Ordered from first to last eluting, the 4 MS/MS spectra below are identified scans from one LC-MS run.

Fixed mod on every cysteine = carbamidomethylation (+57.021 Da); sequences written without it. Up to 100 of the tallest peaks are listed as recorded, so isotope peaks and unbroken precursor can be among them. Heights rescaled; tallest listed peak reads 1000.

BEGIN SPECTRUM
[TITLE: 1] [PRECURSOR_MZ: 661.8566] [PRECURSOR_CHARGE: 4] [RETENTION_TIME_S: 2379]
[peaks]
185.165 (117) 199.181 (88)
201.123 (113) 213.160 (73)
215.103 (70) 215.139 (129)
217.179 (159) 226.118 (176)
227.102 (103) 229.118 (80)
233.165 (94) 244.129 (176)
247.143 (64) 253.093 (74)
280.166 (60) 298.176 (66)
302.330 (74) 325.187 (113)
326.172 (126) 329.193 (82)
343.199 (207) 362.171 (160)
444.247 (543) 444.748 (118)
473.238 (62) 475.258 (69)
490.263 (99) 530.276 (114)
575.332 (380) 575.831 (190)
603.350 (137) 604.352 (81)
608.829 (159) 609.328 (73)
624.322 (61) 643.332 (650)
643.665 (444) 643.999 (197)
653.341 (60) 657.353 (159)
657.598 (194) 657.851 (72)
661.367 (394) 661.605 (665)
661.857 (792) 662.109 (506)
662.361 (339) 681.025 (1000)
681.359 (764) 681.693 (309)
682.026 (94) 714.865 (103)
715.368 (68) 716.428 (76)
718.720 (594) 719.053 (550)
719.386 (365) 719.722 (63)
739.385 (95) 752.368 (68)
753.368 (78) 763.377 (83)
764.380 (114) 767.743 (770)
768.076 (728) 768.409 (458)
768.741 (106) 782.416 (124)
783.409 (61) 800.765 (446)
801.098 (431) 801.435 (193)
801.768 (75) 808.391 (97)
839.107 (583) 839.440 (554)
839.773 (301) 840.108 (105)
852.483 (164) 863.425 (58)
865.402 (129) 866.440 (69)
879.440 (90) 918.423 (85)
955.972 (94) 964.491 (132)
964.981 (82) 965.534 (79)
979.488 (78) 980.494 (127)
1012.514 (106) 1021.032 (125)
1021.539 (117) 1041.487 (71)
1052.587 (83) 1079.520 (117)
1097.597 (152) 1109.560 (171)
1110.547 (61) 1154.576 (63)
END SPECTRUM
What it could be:
#1 KDVFIIGATNRPDTIDSALMRPGR isolated at M+1 (confidence 90%)
Monoisotopic mass: 2642.3963 Da; Intensity explained: 80%
Peak assignments: y(19)+++ at 681.025, precursor++++ iso1 at 661.857, y(21)+++ at 767.743, y(19)+++ iso1 at 681.359, y(21)+++ iso1 at 768.076, precursor++++ at 661.605, y(18)+++ at 643.332, y(20)+++ at 718.720, y(23)+++ at 839.107, y(23)+++ iso1 at 839.440, y(20)+++ iso1 at 719.053, y(8)++ at 444.247, precursor++++ iso2 at 662.109, y(21)+++ iso2 at 768.409, y(22)+++ at 800.765, y(18)+++ iso1 at 643.665, y(22)+++ iso1 at 801.098, y(20)+++ iso2 at 719.386, precursor++++ iso3 at 662.361, y(19)+++ iso2 at 681.693, y(23)+++ iso2 at 839.773, b(3) at 343.199, y(18)+++ iso2 at 643.999, precursor-NH3++++ iso1 at 657.598, y(22)+++ iso2 at 801.435, b(2) at 244.129, b(2)-H2O at 226.118, internal-DVF at 362.171, y(11)++ at 608.829, precursor-NH3++++ at 657.353, y(10)-H2O at 1097.597, b(5) at 603.350, y(18)++ at 964.491, internal-TI at 215.139, b(3)-NH3 at 326.172, y(19)++ at 1021.032, y(8)++ iso1 at 444.748, y(19)++ iso1 at 1021.539, b(3)-H2O at 325.187, internal-ID-CO at 201.123, y(21)+++ iso3 at 768.741, y(19)-NH3++ at 1012.514, y(23)+++ iso3 at 840.108, b(2)-NH3 at 227.102, y(13)++ at 714.865, b(4) at 490.263, y(19)+++ iso3 at 682.026, y(18)-NH3++ at 955.972, y(3) at 329.193, b(5) iso1 at 604.352, internal-ID at 229.118, b(6) at 716.428, y(22)+++ iso3 at 801.768, y(11)++ iso1 at 609.328, precursor-NH3++++ iso2 at 657.851, internal-DV at 215.103, internal-DVFI at 475.258, y(13)++ iso1 at 715.368, internal-VF at 247.143, y(20)+++ iso3 at 719.722, b(4)-NH3 at 473.238, y(17)+++ at 624.322

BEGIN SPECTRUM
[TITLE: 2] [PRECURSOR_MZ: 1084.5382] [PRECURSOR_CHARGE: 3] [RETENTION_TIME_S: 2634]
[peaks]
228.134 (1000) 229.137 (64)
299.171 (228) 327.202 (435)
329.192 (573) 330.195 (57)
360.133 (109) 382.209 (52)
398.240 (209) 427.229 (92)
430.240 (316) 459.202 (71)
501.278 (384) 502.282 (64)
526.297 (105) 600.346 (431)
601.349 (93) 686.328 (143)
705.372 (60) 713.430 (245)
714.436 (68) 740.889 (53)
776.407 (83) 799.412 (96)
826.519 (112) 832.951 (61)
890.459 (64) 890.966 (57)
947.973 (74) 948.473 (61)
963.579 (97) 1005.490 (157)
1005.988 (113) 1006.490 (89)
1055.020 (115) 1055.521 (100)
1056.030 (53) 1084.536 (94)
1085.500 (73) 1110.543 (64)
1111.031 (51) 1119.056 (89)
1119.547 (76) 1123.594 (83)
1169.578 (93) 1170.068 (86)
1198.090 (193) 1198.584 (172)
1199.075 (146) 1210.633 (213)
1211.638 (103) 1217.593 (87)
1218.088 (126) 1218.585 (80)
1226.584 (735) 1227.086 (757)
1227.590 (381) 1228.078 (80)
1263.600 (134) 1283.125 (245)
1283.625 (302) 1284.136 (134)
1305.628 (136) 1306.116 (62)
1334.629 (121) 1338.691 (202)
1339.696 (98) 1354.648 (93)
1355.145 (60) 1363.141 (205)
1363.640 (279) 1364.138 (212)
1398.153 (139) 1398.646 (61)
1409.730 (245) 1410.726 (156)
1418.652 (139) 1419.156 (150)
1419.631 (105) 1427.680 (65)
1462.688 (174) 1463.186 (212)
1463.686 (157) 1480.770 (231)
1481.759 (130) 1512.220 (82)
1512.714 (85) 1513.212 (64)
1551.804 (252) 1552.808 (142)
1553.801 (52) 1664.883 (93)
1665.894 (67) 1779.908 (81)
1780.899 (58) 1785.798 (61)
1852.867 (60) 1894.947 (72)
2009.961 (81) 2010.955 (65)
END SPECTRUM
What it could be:
#1 VQVAQCIGGTQVDDDIAAAQSCHLIVATPGR isolated at M+1 (confidence 99%)
Monoisotopic mass: 3249.5870 Da; Intensity explained: 90%
Peak assignments: b(2) at 228.134, y(24)++ iso1 at 1227.086, y(24)++ at 1226.584, y(3) at 329.192, b(3) at 327.202, y(6) at 600.346, y(5) at 501.278, y(24)++ iso2 at 1227.590, y(4) at 430.240, y(25)++ iso1 at 1283.625, y(26)++ iso1 at 1363.640, y(15) at 1551.804, y(13) at 1409.730, y(7) at 713.430, y(25)++ at 1283.125, y(14) at 1480.770, internal-QVA at 299.171, y(11) at 1210.633, y(28)++ iso1 at 1463.186, y(26)++ iso2 at 1364.138, b(4) at 398.240, y(26)++ at 1363.141, y(12) at 1338.691, y(23)++ at 1198.090, y(28)++ at 1462.688, y(23)++ iso1 at 1198.584, y(28)++ iso2 at 1463.686, y(19)++ at 1005.490, y(13) iso1 at 1410.726, y(27)-NH3++ iso1 at 1419.156, y(23)++ iso2 at 1199.075, b(6) at 686.328, y(15) iso1 at 1552.808, y(27)-NH3++ at 1418.652, y(25)++ iso2 at 1284.136, y(24)-H2O++ iso1 at 1218.088, y(20)++ at 1055.020, y(19)++ iso1 at 1005.988, y(8) at 826.519, internal-AQC at 360.133, b(5) at 526.297, y(11) iso1 at 1211.638, y(20)++ iso1 at 1055.521, y(12) iso1 at 1339.696, y(9) at 963.579, b(7) at 799.412, y(16) at 1664.883, y(22)++ at 1169.578, y(6) iso1 at 601.349, y(26)-NH3++ at 1354.648, internal-QVAQ at 427.229, y(19)++ iso2 at 1006.490, y(21)++ at 1119.056, y(24)-H2O++ at 1217.593, y(29)++ iso1 at 1512.714, y(10) at 1123.594, y(15)++ at 776.407, y(29)++ at 1512.220, y(17) at 1779.908, y(19) at 2009.961, y(24)-H2O++ iso2 at 1218.585, y(18)++ at 947.973, y(18) at 1894.947, internal-VAQC at 459.202, y(7) iso1 at 714.436, y(16) iso1 at 1665.894, y(19) iso1 at 2010.955, y(21)-NH3++ at 1110.543, b(2) iso1 at 229.137, y(5) iso1 at 502.282, y(17)++ at 890.459, y(29)++ iso2 at 1513.212, y(18)++ iso1 at 948.473, y(16)++ at 832.951, y(26)-NH3++ iso1 at 1355.145, y(13)++ at 705.372, y(17) iso1 at 1780.899, y(17)++ iso1 at 890.966, y(3) iso1 at 330.195, y(14)++ at 740.889, y(20)++ iso2 at 1056.030, y(15) iso2 at 1553.801

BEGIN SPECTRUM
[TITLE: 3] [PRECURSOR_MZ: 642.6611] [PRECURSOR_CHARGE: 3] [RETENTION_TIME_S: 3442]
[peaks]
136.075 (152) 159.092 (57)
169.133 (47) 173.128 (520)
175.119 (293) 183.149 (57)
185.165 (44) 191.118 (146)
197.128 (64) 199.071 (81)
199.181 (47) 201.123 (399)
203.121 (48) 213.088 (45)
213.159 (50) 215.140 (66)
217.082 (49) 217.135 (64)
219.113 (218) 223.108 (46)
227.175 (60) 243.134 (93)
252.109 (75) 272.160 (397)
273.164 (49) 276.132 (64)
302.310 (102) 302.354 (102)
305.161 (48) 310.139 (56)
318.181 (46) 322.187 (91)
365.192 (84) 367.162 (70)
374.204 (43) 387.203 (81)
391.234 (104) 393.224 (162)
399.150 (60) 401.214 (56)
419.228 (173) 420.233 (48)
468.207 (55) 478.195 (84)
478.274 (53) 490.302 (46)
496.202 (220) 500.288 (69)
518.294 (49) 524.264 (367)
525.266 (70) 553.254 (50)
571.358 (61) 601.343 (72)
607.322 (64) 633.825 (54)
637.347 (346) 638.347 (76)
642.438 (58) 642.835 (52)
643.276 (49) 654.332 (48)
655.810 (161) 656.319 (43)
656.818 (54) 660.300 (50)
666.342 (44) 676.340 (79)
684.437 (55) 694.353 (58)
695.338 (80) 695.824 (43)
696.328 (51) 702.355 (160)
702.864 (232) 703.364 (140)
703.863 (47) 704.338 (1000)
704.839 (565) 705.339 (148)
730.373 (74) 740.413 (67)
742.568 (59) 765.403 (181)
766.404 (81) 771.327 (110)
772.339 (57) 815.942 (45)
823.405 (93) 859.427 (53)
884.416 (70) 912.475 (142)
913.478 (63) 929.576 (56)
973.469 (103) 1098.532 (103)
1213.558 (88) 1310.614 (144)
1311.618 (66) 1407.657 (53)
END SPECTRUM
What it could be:
#1 SIAFVPPDGEFQLMAFR isolated at M+1 (confidence 99%)
Monoisotopic mass: 1923.9553 Da; Intensity explained: 66%; From protein: Clathrin associated adaptor complex/ mu2 subunit/ C-terminal domain protein (QR46_2108, A0A132NUX3); Location: 262-278
Peak assignments: y(12)++ at 704.338, y(12)++ iso1 at 704.839, a(2) at 173.128, b(2) at 201.123, b(3) at 272.160, y(4) at 524.264, y(5) at 637.347, y(1) at 175.119, internal-PPDGE at 496.202, internal-AF at 219.113, y(6) at 765.403, b(4) at 419.228, y(3) at 393.224, y(11)++ at 655.810, y(12)++ iso2 at 705.339, internal-AF-CO at 191.118, y(11) at 1310.614, y(7) at 912.475, a(4) at 391.234, y(9) at 1098.532, y(2) at 322.187, y(10) at 1213.558, y(6) iso1 at 766.404, y(12)-H2O++ at 695.338, y(5) iso1 at 638.347, y(4) iso1 at 525.266, internal-PPDG at 367.162, b(5)-H2O at 500.288, y(11) iso1 at 1311.618, internal-VP at 197.128, internal-FQ at 276.132, y(7) iso1 at 913.478, internal-PDGE at 399.150, internal-PPD at 310.139, b(4)-H2O at 401.214, y(12) at 1407.657, y(12)-NH3++ iso1 at 696.328, b(3) iso1 at 273.164, b(5) at 518.294, b(4) iso1 at 420.233, y(2)-NH3 at 305.161, internal-VP-CO at 169.133, internal-AFV at 318.181, a(5) at 490.302, internal-PD at 213.088, y(12)-NH3++ at 695.824

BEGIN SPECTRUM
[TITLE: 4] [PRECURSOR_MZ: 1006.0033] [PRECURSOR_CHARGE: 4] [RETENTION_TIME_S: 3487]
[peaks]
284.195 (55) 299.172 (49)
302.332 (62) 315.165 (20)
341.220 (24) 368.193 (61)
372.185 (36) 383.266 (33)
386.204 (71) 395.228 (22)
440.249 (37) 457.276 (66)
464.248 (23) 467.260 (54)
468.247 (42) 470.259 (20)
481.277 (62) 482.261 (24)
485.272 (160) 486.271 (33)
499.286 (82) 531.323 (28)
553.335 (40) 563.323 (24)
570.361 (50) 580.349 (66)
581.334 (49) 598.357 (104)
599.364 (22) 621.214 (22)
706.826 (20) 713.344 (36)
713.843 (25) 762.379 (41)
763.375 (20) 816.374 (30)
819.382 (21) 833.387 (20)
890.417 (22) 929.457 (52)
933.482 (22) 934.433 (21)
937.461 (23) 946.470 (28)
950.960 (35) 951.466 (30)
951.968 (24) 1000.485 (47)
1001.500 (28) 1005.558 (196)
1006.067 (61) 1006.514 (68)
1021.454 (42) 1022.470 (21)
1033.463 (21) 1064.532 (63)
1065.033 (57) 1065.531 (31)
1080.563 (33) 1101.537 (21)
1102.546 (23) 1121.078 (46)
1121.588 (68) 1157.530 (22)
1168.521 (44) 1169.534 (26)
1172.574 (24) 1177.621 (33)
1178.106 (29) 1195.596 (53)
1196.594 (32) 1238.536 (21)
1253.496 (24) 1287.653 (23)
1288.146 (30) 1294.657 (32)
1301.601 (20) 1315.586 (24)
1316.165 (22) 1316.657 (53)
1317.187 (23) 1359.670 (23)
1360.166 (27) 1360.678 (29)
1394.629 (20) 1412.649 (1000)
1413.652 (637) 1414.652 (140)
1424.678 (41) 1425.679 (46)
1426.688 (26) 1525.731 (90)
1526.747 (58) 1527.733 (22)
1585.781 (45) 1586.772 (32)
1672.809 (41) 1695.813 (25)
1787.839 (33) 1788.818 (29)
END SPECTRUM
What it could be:
#1 KKDEEDAIATAESGGYLINLIDSPGHVDFSSEVTAALR isolated at M+2 (confidence 99%)
Monoisotopic mass: 4017.9807 Da; Intensity explained: 23%
Peak assignments: y(21)++ iso1 at 1121.588, y(20)++ at 1064.532, y(20)++ iso1 at 1065.033, y(9)++ at 467.260, y(25)++ iso1 at 1316.657, y(11) at 1195.596, b(8) at 929.457, b(9) at 1000.485, y(21)++ at 1121.078, y(15) at 1585.781, y(16) at 1672.809, y(18)++ at 950.960, y(17) at 1787.839, y(10) at 1080.563, y(22)++ at 1177.621, y(12) at 1294.657, y(15) iso1 at 1586.772, y(11) iso1 at 1196.594, y(20)++ iso2 at 1065.531, y(18)++ iso1 at 951.466, y(24)++ iso1 at 1288.146, b(7) at 816.374, y(26)++ iso2 at 1360.678, y(5) at 531.323, b(18)++ at 946.470, y(26)++ iso1 at 1360.166, b(11) at 1172.574, internal-LIN at 341.220, y(18)++ iso2 at 951.968, y(24)++ at 1287.653, b(18)-H2O++ at 937.461, y(26)++ at 1359.670, b(10) iso1 at 1102.546, y(9) at 933.482, y(25)++ at 1316.165, b(10) at 1101.537, b(16)++ at 833.387, b(12) at 1301.601

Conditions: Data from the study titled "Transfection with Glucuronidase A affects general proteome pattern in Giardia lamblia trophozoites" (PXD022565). The sample derives from Giardia duodenalis assemblage B. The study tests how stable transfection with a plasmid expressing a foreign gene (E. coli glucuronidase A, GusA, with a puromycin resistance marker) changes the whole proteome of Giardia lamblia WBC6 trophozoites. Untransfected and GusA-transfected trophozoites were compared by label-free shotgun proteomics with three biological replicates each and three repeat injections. The sample: strain: WBC6; material: trophozoites; genotype: wild type (untransfected); medium: modified TYI-S-33. Proteins were proteolysed with trypsin. Mass spectrometer: Q Exactive HF. Fragmentation method: HCD.